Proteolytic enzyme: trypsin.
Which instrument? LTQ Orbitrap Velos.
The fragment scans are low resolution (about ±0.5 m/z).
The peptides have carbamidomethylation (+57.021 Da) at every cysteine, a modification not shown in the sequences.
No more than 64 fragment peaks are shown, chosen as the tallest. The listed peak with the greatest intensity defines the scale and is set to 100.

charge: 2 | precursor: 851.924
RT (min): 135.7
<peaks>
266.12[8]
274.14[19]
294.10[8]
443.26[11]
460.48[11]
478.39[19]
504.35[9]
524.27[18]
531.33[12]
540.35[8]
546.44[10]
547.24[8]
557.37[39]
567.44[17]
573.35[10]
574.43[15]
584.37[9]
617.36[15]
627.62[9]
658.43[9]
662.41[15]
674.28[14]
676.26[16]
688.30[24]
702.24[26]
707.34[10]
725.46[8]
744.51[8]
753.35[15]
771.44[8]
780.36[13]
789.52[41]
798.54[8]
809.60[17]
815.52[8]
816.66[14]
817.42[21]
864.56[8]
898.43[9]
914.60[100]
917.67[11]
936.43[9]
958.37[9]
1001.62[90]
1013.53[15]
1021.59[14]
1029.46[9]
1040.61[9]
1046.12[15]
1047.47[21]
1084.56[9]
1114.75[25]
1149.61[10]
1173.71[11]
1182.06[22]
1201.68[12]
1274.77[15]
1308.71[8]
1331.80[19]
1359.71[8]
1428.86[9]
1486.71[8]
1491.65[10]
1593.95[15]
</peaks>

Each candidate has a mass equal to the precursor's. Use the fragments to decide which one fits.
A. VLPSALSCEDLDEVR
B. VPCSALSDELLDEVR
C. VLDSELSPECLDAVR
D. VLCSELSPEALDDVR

Option D.

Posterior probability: 0.99
Peak assignments:
- 274.14: y_2
- 460.48: b_4
- 504.35: y_4
- 617.36: y_5
- 674.28: a_6
- 688.30: y_6
- 702.24: b_6
- 771.44: b_7-18
- 789.52: b_7
- 817.42: y_7
- 914.60: y_8
- 1001.62: y_9
- 1114.75: y_10